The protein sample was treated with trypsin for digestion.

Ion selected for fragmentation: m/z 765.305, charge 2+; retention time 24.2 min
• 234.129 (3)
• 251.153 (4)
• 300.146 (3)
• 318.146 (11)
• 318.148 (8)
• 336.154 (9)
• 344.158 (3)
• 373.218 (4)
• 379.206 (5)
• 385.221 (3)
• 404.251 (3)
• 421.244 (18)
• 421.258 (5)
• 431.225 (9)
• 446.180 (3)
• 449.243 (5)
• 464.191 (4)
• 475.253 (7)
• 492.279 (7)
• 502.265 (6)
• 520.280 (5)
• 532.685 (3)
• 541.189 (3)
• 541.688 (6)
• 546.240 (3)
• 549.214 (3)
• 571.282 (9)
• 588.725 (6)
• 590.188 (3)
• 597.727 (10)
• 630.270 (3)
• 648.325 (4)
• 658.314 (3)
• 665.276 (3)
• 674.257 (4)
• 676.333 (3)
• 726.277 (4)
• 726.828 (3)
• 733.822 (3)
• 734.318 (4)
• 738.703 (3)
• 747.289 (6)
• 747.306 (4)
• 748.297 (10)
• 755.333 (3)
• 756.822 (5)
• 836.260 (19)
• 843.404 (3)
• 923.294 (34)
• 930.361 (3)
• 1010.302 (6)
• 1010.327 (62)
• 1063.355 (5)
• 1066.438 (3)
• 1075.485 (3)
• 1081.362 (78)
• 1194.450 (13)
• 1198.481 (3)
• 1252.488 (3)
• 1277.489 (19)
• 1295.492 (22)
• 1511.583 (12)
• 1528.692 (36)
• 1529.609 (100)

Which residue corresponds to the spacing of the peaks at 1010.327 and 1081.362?
The gap equals 71.035 and corresponds to alanine (A), which has a residue mass of 71.037.

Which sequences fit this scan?
FSTIASSY(ph)EEC(cam)R
Est. probability: 99%

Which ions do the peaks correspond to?
b3-H2O at 318.146 | b3 at 336.154 | a4 at 421.244 | b4-H2O at 431.225 | y3-H2O at 446.180 | b4 at 449.243 | y3 at 464.191 | a5 at 492.279 | b5-H2O at 502.265 | b5 at 520.280 | y8(2+) at 541.189 | y9-H2O(2+) at 588.725 | y9(2+) at 597.727 | b7-H2O at 676.333 | y5 at 836.260 | y6 at 923.294 | y7 at 1010.327 | y8-H2O at 1063.355 | y8 at 1081.362 | y9 at 1194.450 | y10-H2O at 1277.489 | y10 at 1295.492

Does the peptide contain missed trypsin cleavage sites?
Zero.